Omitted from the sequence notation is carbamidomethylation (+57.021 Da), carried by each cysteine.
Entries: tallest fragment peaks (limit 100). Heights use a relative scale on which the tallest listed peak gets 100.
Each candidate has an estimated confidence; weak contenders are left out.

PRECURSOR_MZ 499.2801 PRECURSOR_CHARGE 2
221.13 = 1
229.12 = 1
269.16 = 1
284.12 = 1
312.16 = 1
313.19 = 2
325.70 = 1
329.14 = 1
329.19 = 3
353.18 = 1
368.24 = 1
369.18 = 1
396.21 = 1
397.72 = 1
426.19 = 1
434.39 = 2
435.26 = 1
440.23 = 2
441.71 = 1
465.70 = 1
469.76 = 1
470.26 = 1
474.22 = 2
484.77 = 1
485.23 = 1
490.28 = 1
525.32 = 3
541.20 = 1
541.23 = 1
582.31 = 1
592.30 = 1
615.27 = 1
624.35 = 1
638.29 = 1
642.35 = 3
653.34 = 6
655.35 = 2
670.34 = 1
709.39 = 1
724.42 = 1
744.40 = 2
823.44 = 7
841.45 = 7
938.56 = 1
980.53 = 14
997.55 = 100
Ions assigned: 997.55 [parent] | 823.44 [b9] | 841.45 [y9] | 653.34 [b7] | 744.40 [y8] | 440.23 [b4] | 490.28 [parent-H2O^2+] | 582.31 [b6]
Plausible peptides:
1. RPAN[Deamidated]AAAVAR | likely
Precursor neutral mass: 996.546 Da

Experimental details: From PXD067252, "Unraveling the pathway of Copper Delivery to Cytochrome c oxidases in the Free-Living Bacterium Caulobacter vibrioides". The biological source of the sample is Caulobacter vibrioides NA1000. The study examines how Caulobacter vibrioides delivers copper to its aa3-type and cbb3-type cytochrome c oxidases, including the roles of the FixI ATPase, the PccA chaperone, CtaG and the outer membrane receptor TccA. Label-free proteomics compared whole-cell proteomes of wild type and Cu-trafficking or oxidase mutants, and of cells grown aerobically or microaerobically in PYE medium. Experimental condition: strain: NA1000; material: whole cells. Digest: trypsin. What were the spectra measured on? timsTOF Pro.